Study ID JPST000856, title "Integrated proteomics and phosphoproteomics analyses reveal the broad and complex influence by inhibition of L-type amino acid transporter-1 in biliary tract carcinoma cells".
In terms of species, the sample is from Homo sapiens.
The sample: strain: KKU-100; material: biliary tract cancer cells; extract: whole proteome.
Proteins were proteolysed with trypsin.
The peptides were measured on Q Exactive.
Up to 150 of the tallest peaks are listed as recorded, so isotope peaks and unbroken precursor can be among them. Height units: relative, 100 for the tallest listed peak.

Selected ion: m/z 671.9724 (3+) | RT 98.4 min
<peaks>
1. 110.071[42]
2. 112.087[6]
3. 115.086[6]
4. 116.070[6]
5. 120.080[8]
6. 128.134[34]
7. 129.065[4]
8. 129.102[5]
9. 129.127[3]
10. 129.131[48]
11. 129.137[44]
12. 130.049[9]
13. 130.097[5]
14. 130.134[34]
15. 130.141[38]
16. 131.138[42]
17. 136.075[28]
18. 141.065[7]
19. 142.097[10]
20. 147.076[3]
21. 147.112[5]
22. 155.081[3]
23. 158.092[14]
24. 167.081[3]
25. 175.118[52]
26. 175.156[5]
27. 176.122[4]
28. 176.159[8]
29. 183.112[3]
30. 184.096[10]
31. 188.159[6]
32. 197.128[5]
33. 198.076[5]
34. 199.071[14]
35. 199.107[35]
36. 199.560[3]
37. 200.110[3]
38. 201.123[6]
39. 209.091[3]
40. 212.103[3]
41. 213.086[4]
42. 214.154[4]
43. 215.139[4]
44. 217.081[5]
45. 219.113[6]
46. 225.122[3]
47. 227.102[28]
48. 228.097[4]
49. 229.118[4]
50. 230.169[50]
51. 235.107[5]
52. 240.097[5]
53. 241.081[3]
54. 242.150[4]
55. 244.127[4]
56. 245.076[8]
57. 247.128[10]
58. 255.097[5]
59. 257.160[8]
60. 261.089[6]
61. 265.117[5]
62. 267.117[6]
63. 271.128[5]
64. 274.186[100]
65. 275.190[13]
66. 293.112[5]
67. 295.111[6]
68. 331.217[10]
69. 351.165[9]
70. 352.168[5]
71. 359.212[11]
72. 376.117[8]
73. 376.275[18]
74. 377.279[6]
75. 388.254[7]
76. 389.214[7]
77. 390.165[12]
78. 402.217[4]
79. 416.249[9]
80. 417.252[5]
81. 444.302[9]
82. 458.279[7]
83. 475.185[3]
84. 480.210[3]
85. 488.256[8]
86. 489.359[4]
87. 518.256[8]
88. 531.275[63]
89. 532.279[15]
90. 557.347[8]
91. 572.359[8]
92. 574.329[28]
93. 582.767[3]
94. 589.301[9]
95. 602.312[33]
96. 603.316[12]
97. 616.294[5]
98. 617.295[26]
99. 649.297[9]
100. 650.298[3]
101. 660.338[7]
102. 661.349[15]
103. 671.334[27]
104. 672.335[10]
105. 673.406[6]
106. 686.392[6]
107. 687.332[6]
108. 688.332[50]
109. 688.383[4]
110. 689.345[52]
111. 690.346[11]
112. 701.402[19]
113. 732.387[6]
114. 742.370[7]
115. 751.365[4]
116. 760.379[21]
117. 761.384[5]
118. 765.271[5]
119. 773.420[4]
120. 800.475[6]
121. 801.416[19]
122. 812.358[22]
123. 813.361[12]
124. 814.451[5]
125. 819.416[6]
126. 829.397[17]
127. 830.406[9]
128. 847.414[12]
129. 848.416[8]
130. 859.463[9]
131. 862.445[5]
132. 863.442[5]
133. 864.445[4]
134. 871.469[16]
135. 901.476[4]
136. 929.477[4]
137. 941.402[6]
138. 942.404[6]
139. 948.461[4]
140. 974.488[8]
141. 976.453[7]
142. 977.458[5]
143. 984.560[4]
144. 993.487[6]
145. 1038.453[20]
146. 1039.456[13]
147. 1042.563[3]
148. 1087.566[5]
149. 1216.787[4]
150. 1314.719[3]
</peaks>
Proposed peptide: [+229.1629]-WDASASEPEYMEDVR [0.99]
Modified residues: a TMT 6/10/11-plex tag on the N-terminus
Formula: C84[13C]4H129N20[15N]O31S
Precursor error: -1.7 ppm
Share of listed intensity explained: 62%
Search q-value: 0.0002
Residues the ladder does not order: none
Identified fragments: 175.118 y1, 274.186 y2, 389.214 y3, 518.256 y4, 649.297 y5, 812.358 y6, 941.402 y7, 1038.453 y8, 416.249 b1, 531.275 b2, 602.312 b3, 689.345 b4, 760.379 b5, 847.414 b6, 976.453 b7, 158.092 y1-NH3, 257.160 y2-NH3, 742.370 b5-H2O, 829.397 b6-H2O, 388.254 a1, 661.349 a4, 732.387 a5, 819.416 a6, 948.461 a7, 199.071 internal SE-H2O, 199.107 internal EP-CO, 209.091 internal EP-H2O, 217.081 internal SE, 227.102 internal EP, 245.076 internal ED, 261.089 internal ME, 265.117 internal EY-CO, 267.117 internal YM-CO, 293.112 internal EY, 295.111 internal YM, 376.117 internal MED, 390.165 internal PEY, 475.185 internal MEDV, 765.271 internal PEYMED, 112.087 imm R-NH3, 136.075 imm Y, 230.169 tag ion, 128.134 tag reporter, 129.127 tag reporter, 129.131 tag reporter, 129.137 tag reporter, 130.134 tag reporter, 130.141 tag reporter, 131.138 tag reporter, 176.122 y1 M+1, 200.110 internal EP-CO M+1, 275.190 y2 M+1, 417.252 b1 M+1, 532.279 b2 M+1, 603.316 b3 M+1, 650.298 y5 M+1, 690.346 b4 M+1, 761.384 b5 M+1, 813.361 y6 M+1, 830.406 b6-H2O M+1, 848.416 b6 M+1, 942.404 y7 M+1, 977.458 b7 M+1, 1039.456 y8 M+1